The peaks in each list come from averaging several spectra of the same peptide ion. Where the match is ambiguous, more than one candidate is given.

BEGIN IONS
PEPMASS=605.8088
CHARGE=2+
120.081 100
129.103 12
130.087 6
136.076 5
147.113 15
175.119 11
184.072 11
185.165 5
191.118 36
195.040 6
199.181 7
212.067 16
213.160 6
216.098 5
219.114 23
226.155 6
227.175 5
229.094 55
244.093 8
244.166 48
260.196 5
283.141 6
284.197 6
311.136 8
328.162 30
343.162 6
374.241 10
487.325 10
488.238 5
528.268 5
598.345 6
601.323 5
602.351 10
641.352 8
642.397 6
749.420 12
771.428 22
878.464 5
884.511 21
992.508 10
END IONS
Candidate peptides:
- FANEFDLNIK, 0.99
Chemical formula: C56H83N13O17; Backbone bonds with an ion: 8 of 9
Peak labels: y1 (147.11) | y2 (260.20) | y3 (374.24) | y4 (487.33) | y5 (602.35) | y6 (749.42) | y7 (878.46) | y8 (992.51) | b2 (219.11) | y1-H2O (129.10) | y1-NH3 (130.09) | a2 (191.12) | int NE-CO (216.10) | int NE (244.09) | int DLN (343.16) | imm F (120.08)

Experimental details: Sample origin: Escherichia coli. Fragmentation method: HCD.